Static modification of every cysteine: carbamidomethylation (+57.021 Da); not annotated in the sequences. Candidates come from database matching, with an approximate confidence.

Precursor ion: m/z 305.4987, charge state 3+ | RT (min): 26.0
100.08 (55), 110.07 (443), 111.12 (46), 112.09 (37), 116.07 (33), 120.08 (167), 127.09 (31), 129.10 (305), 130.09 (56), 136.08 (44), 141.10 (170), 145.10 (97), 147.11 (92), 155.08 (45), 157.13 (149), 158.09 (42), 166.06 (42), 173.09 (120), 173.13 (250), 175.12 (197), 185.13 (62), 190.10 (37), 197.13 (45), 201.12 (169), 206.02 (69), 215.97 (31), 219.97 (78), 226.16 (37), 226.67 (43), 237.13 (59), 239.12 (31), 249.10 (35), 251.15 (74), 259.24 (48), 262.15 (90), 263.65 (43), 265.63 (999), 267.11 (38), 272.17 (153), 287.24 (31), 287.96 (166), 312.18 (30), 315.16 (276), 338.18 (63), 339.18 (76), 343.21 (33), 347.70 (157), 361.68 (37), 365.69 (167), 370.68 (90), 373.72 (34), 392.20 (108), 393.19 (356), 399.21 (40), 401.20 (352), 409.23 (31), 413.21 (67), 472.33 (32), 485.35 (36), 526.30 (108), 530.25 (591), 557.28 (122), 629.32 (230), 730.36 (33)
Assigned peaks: imm(H) (110.07), imm(R-NH3) (112.09), AT-CO internal (145.10), AT-H2O internal (155.08), a2 (157.13), y1-NH3 (158.09), AT internal (173.09), TV-CO internal (173.13), y1 (175.12), b2 (185.13), TV internal (201.12), VH internal (237.13), y2 (262.15), y4++ (265.63), y5++ (315.16), TVH internal (338.18), y6++ (365.69), y7-H2O++ (392.20), y3 (393.19), y7++ (401.20), y4 (530.25), y5 (629.32), y6 (730.36)
Top hit: LATVHMSR (prob. 0.99)
Modifications: none
Explained intensity: 63%
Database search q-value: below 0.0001
Residues the ladder does not order: none

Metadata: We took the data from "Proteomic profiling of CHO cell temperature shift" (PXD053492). Organism: Cricetulus griseus. Sample details: strain: CHO-K1 (monoclonal antibody producing); material: cells; medium: SFM-II; treatment: 37 °C (no shift). The peptides result from digestion with trypsin. Acquired on Orbitrap Eclipse with HCD.